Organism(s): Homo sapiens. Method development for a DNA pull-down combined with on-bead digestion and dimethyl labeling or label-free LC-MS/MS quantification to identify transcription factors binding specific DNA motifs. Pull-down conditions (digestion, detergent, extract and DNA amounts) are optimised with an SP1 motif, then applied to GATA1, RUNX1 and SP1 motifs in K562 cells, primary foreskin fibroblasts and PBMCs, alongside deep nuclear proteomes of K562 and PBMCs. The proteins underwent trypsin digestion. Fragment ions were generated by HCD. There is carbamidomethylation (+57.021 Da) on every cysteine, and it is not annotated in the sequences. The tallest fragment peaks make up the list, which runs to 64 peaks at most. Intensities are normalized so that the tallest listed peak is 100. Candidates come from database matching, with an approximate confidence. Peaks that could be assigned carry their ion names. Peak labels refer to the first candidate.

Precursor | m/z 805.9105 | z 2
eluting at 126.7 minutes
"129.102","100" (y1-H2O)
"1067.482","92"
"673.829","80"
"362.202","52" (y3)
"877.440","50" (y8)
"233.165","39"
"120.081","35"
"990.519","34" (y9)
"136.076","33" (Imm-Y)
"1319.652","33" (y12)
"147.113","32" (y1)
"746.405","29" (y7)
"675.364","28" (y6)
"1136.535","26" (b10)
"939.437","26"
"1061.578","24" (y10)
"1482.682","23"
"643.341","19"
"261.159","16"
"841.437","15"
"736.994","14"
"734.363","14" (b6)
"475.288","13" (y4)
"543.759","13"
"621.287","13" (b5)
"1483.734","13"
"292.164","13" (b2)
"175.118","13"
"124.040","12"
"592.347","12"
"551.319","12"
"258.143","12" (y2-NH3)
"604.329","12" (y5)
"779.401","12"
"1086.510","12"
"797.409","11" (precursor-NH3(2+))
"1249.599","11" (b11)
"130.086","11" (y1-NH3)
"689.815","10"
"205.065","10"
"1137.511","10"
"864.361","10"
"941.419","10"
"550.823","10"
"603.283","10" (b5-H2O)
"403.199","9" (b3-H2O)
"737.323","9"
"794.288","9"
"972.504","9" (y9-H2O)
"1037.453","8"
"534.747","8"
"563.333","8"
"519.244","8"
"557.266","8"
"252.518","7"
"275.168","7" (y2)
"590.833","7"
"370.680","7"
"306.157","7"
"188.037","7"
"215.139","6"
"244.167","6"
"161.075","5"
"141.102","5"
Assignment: KYEEALMAAEISQK, probability 0.99
Calculated mass: 1609.8022 Da
Explained intensity: 48%
Cleavages seen: 11 of 13
Precursor neutral mass: 1609.806 Da